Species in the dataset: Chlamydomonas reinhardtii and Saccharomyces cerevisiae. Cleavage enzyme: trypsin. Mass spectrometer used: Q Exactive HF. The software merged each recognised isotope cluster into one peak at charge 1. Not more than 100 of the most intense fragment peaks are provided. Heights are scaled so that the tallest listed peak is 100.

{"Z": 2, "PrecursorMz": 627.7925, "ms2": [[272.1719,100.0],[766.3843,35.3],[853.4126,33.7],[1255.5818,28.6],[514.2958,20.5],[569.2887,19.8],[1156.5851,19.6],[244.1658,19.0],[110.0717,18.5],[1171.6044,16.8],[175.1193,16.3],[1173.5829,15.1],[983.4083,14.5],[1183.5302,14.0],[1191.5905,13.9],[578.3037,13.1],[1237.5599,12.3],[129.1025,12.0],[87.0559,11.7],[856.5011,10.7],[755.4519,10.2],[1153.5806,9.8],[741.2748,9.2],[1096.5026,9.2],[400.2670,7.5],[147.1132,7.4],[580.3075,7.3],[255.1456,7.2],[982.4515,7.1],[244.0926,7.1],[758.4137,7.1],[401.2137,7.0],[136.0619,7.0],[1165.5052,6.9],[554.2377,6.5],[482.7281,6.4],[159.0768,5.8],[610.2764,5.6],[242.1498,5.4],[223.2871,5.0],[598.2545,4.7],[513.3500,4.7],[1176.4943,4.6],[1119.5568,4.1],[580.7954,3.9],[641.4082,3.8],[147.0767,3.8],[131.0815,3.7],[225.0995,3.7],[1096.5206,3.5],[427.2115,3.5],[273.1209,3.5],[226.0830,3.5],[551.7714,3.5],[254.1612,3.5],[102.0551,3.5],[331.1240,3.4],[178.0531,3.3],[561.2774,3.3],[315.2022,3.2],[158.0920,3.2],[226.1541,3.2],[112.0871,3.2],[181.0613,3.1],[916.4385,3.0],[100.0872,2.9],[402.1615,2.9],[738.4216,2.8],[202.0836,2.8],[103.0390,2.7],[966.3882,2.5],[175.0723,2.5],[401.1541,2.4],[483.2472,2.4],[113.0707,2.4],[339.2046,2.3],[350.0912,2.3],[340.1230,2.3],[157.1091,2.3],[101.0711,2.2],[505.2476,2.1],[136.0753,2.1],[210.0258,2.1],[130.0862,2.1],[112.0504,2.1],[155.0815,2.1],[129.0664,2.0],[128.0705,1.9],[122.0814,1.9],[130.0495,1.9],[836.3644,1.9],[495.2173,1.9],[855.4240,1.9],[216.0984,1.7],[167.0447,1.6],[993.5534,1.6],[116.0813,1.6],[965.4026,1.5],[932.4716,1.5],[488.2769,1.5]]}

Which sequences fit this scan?
ASNESHDLEPR (probable, 90%)

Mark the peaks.
175.1193 = y1+ +R; 272.1719 = y2+ +P; 401.2137 = y3+ +E; 514.2958 = y4+ +L; 766.3843 = y6+ +HD; 853.4126 = y7+ +S; 427.2115 = y7++; 982.4515 = y8+ +E; 1096.5026 = y9+ +N; 1183.5302 = y10+ +S; 159.0768 = b2+ +AS; 273.1209 = b3+ +N; 402.1615 = b4+ +E; 741.2748 = b7+ +SHD; 983.4083 = b9+ +LE; 157.1091 = y1-H2O+; 158.0920 = y1-NH3+; 254.1612 = y2-H2O+; 255.1456 = y2-NH3+; 482.7281 = y8-H2O++; 1165.5052 = y10-H2O+; 836.3644 = b8-H2O+; 965.4026 = b9-H2O+; 966.3882 = b9-NH3+; 131.0815 = a2+; 202.0836 = int. SN; 216.0984 = int. NE-CO; 225.0995 = int. SH; 226.0830 = int. NE-H2O; 244.0926 = int. NE; 331.1240 = int. SNE; 340.1230 = int. SHD; 495.2173 = int. HDLE; 87.0559 = imm. N; 102.0551 = imm. E; 110.0717 = imm. H; 112.0871 = imm. R-NH3